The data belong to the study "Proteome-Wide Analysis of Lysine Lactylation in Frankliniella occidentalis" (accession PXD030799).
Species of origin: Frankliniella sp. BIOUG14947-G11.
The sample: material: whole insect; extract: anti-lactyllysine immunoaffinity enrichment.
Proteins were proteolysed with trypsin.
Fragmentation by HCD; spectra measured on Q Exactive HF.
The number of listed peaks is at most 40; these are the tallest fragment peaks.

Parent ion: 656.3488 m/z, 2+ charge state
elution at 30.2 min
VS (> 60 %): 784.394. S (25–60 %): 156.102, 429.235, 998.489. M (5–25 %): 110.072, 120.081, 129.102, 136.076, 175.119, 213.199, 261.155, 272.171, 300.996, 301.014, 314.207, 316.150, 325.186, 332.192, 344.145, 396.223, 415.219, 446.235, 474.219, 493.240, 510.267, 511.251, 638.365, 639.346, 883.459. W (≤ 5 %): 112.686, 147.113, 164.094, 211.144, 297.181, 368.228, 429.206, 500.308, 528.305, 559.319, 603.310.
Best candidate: LK[+72.0211]DVPTAENPR (90%)
PTMs: lactylation on K2
Calculated mass: 1310.6830 Da
Matched intensity: 49%
Backbone bonds with an ion: 5 of 10
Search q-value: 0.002
Annotated peaks: 175.119 = y1, 272.171 = y2, 297.181 = b2-17, 314.207 = b2, 316.150 = int K[+72.0211]D, 415.219 = int K[+72.0211]DV, 429.235 = b3, 500.308 = a4, 528.305 = b4, 784.394 = y7, 883.459 = y8, 998.489 = y9